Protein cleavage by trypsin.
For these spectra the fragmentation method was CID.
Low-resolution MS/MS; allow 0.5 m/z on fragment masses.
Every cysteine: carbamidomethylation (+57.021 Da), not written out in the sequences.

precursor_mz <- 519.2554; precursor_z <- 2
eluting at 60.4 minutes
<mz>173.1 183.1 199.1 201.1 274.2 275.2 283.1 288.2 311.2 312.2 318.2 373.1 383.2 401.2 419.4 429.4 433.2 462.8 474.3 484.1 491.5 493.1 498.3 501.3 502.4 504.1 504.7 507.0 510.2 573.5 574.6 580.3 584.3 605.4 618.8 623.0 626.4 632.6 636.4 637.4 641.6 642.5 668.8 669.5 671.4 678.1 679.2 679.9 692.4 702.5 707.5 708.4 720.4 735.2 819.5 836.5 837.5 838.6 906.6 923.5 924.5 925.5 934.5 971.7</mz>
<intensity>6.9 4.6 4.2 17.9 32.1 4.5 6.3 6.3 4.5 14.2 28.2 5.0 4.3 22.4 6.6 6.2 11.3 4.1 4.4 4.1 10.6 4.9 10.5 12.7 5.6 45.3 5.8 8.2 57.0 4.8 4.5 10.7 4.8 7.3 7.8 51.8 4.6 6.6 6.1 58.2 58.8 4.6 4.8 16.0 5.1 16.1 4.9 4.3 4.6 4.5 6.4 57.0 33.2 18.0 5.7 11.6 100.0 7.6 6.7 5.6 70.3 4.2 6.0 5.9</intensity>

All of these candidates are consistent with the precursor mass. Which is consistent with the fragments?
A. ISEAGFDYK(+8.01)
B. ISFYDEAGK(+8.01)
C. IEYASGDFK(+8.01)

The peptide is ISEAGFDYK(+8.01) (A). How many b and y ions match? 13 for A, 7 for B and 4 for C.

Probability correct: 0.99
What each peak is:
b2-H2O: 183.1
b2: 201.1
b3-H2O: 312.2
y2: 318.2
b4-H2O: 383.2
b4: 401.2
y3: 433.2
y8^2+: 462.8
precursor-H2O^2+: 510.2
y4: 580.3
b6: 605.4
y5: 637.4
a7: 692.4
y6: 708.4
b7: 720.4
y7-H2O: 819.5
y7: 837.5
y7 isotope: 838.6
y8: 924.5
y8 isotope: 925.5